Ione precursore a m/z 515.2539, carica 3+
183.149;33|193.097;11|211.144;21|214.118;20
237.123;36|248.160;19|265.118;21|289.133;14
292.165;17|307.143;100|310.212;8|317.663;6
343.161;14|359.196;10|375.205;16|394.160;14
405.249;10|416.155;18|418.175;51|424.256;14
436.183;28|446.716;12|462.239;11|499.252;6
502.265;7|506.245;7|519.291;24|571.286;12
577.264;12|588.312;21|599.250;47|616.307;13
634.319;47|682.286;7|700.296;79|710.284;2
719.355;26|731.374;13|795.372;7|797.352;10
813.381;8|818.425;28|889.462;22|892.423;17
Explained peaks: y2+ 307.14, y3+ 436.18, y4+ 599.25, y5+ 700.30, y6+ 813.38, b2+ 292.17, b3+ 405.25, b4+ 519.29, b5+ 634.32, b5++ 317.66, b6+ 731.37, y2-H2O+ 289.13, y3-H2O+ 418.18, y5-H2O+ 682.29, y6-H2O+ 795.37, y7-H2O+ 892.42, y7-H2O++ 446.72, b4-NH3+ 502.27, b5-H2O+ 616.31, int(PL-CO) 183.15, int(PL) 211.14, int(TY-CO) 237.12, int(TY) 265.12, int(IND) 343.16, int(TYE) 394.16
Candidates:
  YKINDPLTYEC[Carbamidomethyl]K | 0.99
Mods: carbamidomethylation on C11
Theoretical neutral mass: 1542.7388 Da
Error: +0.7 ppm
Neutral mass: 1542.740 Da
Residues the ladder does not order: Y1-K2, C11-K12

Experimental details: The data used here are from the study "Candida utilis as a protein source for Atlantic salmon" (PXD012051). Sample from Salmo salar. The digestion used trypsin. Mass spectrometer: Q Exactive.